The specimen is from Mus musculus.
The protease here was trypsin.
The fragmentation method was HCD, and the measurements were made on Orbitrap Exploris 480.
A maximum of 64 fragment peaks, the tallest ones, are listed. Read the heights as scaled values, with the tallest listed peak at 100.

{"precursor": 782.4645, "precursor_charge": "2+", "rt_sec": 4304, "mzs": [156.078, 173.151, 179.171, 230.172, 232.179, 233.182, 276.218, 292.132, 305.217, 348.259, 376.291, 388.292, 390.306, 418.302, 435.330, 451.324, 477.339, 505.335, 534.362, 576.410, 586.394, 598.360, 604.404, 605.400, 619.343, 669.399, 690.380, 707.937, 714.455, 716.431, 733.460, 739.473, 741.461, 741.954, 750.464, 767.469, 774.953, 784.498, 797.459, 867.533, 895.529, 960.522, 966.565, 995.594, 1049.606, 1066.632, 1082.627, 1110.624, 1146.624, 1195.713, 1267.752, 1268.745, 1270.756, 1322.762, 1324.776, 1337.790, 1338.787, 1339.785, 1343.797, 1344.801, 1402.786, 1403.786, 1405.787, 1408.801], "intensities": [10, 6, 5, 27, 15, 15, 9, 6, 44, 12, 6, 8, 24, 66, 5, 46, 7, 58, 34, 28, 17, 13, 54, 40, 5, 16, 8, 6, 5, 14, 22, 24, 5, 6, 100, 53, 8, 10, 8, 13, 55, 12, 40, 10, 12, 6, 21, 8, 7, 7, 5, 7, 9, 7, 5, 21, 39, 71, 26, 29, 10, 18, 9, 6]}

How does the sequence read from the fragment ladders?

The precursor ion (m/z 782.4645, charge 2+) has a neutral mass of 1562.914 Da.

Start at 19.018 (water plus a proton) and follow the y series from the C-terminus:
y1 451.324: +432.306 = K(+304.21)
y2 598.360: +147.036 = M(+15.99)
y3 669.399: +71.039 = A
y4 797.459: +128.060 = Q
y5 960.522: +163.063 = Y
y7 1146.624: +186.102 = maybe S + V; order not shown
Delta (MH+ - last y): 417.30 = L/I with the terminal +304.21

b fragments, read from the N-terminus, starting with one proton (1.007):
b1 418.302: +417.295 = L/I with the terminal +304.21
b2 505.335: +87.033 = S
b3 604.404: +99.069 = V
b4 767.469: +163.065 = Y
b5 895.529: +128.060 = Q
b6 966.565: +71.036 = A
Spacing between the final b ion and MH+ minus water: 579.35 = maybe K(+304.21) + M(+15.99); order not shown

Sequence matched: [TMTpro]-LSVYQAM[Oxidation]K[TMTpro] (theoretical mass 1562.899 Da). The ladders do not distinguish L from I.

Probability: 99%
Annotation:
* 305.217 = cleaved tag
* 390.306 = a1
* 418.302 = b1
* 451.324 = y1
* 477.339 = a2
* 505.335 = b2
* 534.362 = y2-CH4SO
* 576.410 = a3
* 586.394 = b3-H2O
* 598.360 = y2
* 604.404 = b3
* 605.400 = y3-CH4SO
* 669.399 = y3
* 733.460 = y4-CH4SO
* 739.473 = a4
* 750.464 = precursor-CH4SO^2+
* 767.469 = b4
* 797.459 = y4
* 867.533 = a5
* 895.529 = b5
* 960.522 = y5
* 966.565 = b6
* 995.594 = y6-CH4SO
* 1049.606 = b7-CH4SO
* 1082.627 = y7-CH4SO
* 1146.624 = y7